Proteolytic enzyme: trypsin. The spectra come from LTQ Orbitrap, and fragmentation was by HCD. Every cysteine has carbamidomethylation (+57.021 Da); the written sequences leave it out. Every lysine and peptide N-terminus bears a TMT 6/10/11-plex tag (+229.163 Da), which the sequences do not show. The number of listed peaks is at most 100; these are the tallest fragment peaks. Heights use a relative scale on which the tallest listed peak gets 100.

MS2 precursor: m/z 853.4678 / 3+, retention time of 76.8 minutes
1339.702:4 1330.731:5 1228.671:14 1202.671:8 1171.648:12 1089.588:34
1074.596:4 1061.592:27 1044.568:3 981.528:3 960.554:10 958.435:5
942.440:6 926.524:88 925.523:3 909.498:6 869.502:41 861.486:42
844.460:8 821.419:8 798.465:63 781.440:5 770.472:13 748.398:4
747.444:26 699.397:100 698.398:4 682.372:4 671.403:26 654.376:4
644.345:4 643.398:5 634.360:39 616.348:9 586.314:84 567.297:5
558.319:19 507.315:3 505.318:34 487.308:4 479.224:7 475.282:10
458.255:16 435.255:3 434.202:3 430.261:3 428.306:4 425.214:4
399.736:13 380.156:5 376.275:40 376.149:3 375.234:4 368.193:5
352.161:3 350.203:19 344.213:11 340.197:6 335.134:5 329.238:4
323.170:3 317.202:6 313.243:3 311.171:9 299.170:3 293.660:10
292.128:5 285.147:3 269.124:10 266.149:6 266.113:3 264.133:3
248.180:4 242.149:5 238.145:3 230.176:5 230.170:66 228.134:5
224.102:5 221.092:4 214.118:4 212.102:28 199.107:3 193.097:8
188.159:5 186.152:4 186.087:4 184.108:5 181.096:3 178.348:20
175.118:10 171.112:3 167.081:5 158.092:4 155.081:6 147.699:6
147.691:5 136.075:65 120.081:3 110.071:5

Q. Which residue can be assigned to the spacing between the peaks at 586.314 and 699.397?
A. The spacing of 113.083 matches leucine or isoleucine (L/I), whose residue mass is 113.084.

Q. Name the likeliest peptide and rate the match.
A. NNQLVAGYLQGPNVNLEEK
How sure: secure

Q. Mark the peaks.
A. 136.075: immonium Y, 155.081: internal GP, 158.092: internal QG-CO, 171.112: internal VA, 184.108: internal PN-CO, 186.087: internal QG, 193.097: internal GY-CO, 212.102: internal PN, 214.118: internal NV, 221.092: internal GY, 228.134: internal NL, 230.170: whole tag, 242.149: internal QL, 269.124: internal GPN, 292.128: internal AGY, 299.170: internal LQG, 311.171: internal PNV, 344.213: b1, 368.193: internal GPNV, 376.275: y1, 425.214: internal PNVN, 430.261: a2, 458.255: b2, 487.308: y2-H2O, 505.318: y2, 558.319: a3, 586.314: b3, 616.348: y3-H2O, 634.360: y3, 671.403: a4, 682.372: b4-NH3, 699.397: b4, 747.444: y4, 770.472: a5, 781.440: b5-NH3, 798.465: b5, 844.460: y5-NH3, 861.486: y5, 869.502: b6, 909.498: b7-NH3, 926.524: b7, 960.554: y6, 1061.592: a8, 1074.596: y7, 1089.588: b8, 1171.648: y8, 1202.671: b9, 1228.671: y9, 1330.731: b10, 1339.702: y10-NH3

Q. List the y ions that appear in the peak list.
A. y1, y2, y3, y4, y5, y6, y7, y8 and y9.

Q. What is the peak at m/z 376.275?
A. Peak at m/z 376.275, assigned y1: the last residue (K), charge 1+.

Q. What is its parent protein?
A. Interleukin-1 receptor antagonist protein (IL1RN, P18510, Homo sapiens), residues 52 to 70.

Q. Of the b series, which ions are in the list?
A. b1, b2, b3, b4, b5, b6, b7, b8, b9 and b10.